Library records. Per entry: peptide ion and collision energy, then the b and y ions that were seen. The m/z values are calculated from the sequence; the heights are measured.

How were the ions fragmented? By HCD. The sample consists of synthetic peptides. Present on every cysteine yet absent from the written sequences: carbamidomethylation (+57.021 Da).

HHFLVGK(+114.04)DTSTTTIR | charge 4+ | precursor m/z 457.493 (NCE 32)
175.119(32) y1;195.129(2) y3(2+);211.600(7) b3(2+);245.653(3) y4(2+);268.142(18) b4(2+);
275.125(88) b2;288.203(24) y2;296.177(2) y5(2+);317.677(6) b5(2+);346.187(3) b6(2+);
389.251(76) y3;422.194(95) b3;490.298(100) y4;524.770(3) b8(2+);535.278(97) b4;
568.799(13) y9(2+);575.294(3) b9(2+);591.346(59) y5;597.310(11) y10(2+);634.346(28) b5;
646.844(5) y11(2+);678.378(38) y6;691.367(6) b6;779.426(33) y7;894.453(62) y8;
933.505(3) b7;1149.580(2) b9;1193.612(3) y10

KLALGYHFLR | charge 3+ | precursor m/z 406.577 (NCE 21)
175.119(2) y1;242.186(3) b2;286.669(20) y4(2+);288.203(4) y2;392.229(15) b7(2+);
396.711(10) y6(2+);435.271(27) y3;453.253(26) y7(2+);483.329(3) b5;488.772(88) y8(2+);
545.314(100) y9(2+);572.330(11) y4;646.392(8) b6;735.394(4) y5;792.415(15) y6;
905.499(4) y7

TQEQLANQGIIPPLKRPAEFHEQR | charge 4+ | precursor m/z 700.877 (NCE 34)
175.119(6) y1;230.114(18) b2;303.178(11) y2;359.156(4) b3;487.215(3) b4;
503.276(4) y12(3+);535.627(16) y13(3+);585.294(1) y9(2+);600.299(5) b5;649.342(2) y10(2+);
671.336(3) b6;705.884(3) y11(2+);716.347(4) y5;754.410(20) y12(2+);802.936(100) y13(2+);
859.478(29) y14(2+);916.021(7) y15(2+);944.531(25) y16(2+);970.459(4) b9;1008.560(4) y17(2+);
1013.480(6) y8;1065.582(4) y18(2+);1101.101(4) y19(2+);1169.581(1) y9

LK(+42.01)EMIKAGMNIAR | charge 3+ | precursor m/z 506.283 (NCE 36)
175.119(26) y1;246.156(4) y2;284.197(25) b2;413.239(19) b3;430.742(22) y8(2+);
473.283(10) y4;544.280(10) b4;552.804(5) y10(2+);604.324(10) y5;617.326(12) y11(2+);
661.345(50) y6;702.379(16) y12(2+);732.382(100) y7;860.477(52) y8;973.561(20) y9;
1104.602(5) y10

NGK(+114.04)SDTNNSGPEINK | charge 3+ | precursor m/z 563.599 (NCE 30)
147.113(16) y1;172.072(9) b2;261.156(45) y2;300.671(35) y5(2+);329.182(11) y6(2+);
372.698(6) y7(2+);374.240(25) y3;414.210(25) b3;416.183(5) b7(2+);473.205(5) b8(2+);
501.242(4) b4;503.282(14) y4;516.721(6) b9(2+);600.335(63) y5;616.269(5) b5;
657.357(100) y6;658.279(3) b12(2+);717.316(19) b6;744.389(61) y7;759.363(5) y13(2+);
787.874(10) y14(2+);831.359(18) b7;858.432(26) y8;945.402(6) b8;972.474(4) y9

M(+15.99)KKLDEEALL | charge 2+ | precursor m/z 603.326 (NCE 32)
132.102(16) y1;245.186(40) y2;276.138(8) b2;316.675(4) b5(2+);381.197(7) b6(2+);
445.718(21) b7(2+);481.237(100) b8(2+);517.317(10) b4;537.779(32) b9(2+);632.344(12) b5;
761.386(9) b6;890.429(20) b7;961.466(75) b8;1074.550(12) b9

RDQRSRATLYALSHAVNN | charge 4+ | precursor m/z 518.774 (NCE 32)
133.061(17) y1;247.104(7) y2;272.135(100) b2;324.509(2) b8(3+);346.172(2) y3;
362.204(2) b9(3+);416.558(6) b10(3+);417.209(1) y4;440.237(10) b11(3+);477.932(15) b12(3+);
486.260(25) b8(2+);506.943(66) b13(3+);542.802(4) b9(2+);552.629(30) b14(3+);558.301(2) y15(3+);
576.308(24) b15(3+);600.987(11) y16(3+);609.331(7) b16(3+);647.345(7) b17(3+);659.852(9) b11(2+);
716.394(9) b12(2+);759.910(12) b13(2+)

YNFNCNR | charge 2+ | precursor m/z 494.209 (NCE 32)
175.119(9) y1;278.114(36) b2;289.162(8) y2;355.656(3) y5(2+);425.182(2) b3;
449.193(29) y3;563.235(52) y4;710.304(100) y5;824.347(44) y6

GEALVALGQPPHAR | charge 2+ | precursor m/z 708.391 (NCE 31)
175.119(4) y1;187.071(19) b2;246.156(5) y2;258.108(67) b3;371.193(29) b4;
438.246(1) y8(2+);470.261(9) b5;473.764(2) y9(2+);480.268(6) y4;523.299(5) y10(2+);
541.298(15) b6;577.320(87) y5;579.841(1) y11(2+);615.359(1) y12(2+);654.382(6) b7;
705.379(15) y6;711.404(2) b8;762.401(94) y7;839.462(2) b9;875.485(52) y8;
946.522(100) y9;1045.590(44) y10;1158.674(4) y11;1229.711(2) y12